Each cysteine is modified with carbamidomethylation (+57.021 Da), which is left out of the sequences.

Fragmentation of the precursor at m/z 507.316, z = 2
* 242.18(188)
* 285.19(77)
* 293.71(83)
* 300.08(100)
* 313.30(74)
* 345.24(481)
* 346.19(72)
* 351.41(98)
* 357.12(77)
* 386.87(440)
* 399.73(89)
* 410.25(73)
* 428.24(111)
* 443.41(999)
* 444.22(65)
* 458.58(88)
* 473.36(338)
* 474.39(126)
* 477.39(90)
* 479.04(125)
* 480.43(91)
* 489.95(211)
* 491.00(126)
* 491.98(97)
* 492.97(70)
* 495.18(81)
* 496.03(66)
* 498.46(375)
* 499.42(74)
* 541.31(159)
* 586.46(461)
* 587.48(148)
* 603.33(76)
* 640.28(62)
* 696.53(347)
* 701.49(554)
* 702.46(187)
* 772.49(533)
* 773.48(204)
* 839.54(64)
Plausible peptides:
* GALADLKGLR [0.99]
PTMs: none
Molecular formula: C44H80N14O13
Theoretical neutral mass: 1012.6029 Da
Backbone bonds with an ion: 8 of 9
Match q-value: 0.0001
Neutral mass: 1012.617 Da
Ion assignments: b3+ 242.18; a4+ 285.19; y5++ 293.71; b4+ 313.30; y3+ 345.24; y6++ 351.41; y7++ 386.87; b5-H2O+ 410.25; b5+ 428.24; y8++ 443.41; y4+ 473.36; y4+ 13C 474.39; y9++ 479.04; prec-H2O++ 498.46; b6+ 541.31; y5+ 586.46; y5+ 13C 587.48; y6+ 701.49; y6+ 13C 702.46; y7+ 772.49; y7+ 13C 773.48; b9+ 839.54

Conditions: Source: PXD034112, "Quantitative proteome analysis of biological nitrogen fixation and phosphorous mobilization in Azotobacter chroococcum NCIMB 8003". Sample conditions: organism: Azotobacter chroococcum; strain: NCIMB 8003; material: cells. Digestion: trypsin. Setup: Orbitrap Fusion, CID. Low-resolution MS/MS; allow 0.5 m/z on fragment masses.